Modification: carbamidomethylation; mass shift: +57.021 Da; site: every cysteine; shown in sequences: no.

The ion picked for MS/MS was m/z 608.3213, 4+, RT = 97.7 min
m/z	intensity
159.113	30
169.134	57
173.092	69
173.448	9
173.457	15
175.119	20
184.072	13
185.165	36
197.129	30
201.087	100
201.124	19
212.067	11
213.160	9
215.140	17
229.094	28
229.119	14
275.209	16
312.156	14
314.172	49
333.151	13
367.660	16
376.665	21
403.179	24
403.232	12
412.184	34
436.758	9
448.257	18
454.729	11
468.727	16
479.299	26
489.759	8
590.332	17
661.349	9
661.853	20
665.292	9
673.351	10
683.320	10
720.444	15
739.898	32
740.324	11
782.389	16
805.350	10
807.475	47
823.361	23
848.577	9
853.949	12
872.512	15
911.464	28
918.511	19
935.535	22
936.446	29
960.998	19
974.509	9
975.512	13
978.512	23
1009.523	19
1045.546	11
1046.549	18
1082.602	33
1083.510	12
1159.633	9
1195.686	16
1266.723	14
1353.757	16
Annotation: 169.134 = int. VP-28 | 173.092 = a2 | 185.165 = int. IV-28 | 197.129 = int. VP | 201.087 = b2 | 201.124 = int. SL | 213.160 = int. IV | 275.209 = y2 | 312.156 = int. PVD | 314.172 = b3 | 479.299 = y4 | 590.332 = y5-17 | 665.292 = int. PVDSEH | 673.351 = y18^3+ | 720.444 = y6 | 807.475 = y7 | 853.949 = y15^2+ | 911.464 = y16^2+ | 918.511 = y8-17 | 935.535 = y8 | 960.998 = y17^2+ | 1009.523 = y18^2+ | 1082.602 = y9 | 1195.686 = y10 | 1266.723 = y11 | 1353.757 = y12
First choice: AEIVPVDSEHSALFQSLQGFKK
P(correct): 99%
Other possibilities: none in contention
Modified residues: none
Formula: C110H172N28O34
Theoretical neutral mass: 2429.2591 Da
Intensity explained: 54%
From protein: 1-deoxy-D-xylulose 5-phosphate reductoisomerase (dxr, Q8R622)
Position in protein: 142-163
Protein's organism: Fusobacterium nucleatum
Measured neutral mass: 2429.256 Da

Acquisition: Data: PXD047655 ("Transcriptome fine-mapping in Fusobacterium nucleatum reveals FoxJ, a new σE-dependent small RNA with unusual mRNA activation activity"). Sampled organism(s): Fusobacterium nucleatum subsp. nucleatum ATCC 23726. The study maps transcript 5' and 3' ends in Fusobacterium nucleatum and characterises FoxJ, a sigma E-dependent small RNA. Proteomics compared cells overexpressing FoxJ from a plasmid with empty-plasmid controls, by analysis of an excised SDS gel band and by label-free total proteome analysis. Recorded for this sample: strain: ATCC 23726; material: cells; genome: NZ_CP028109.1. Peptides were generated by digestion with trypsin. Instrument = Orbitrap Fusion; fragmentation = HCD.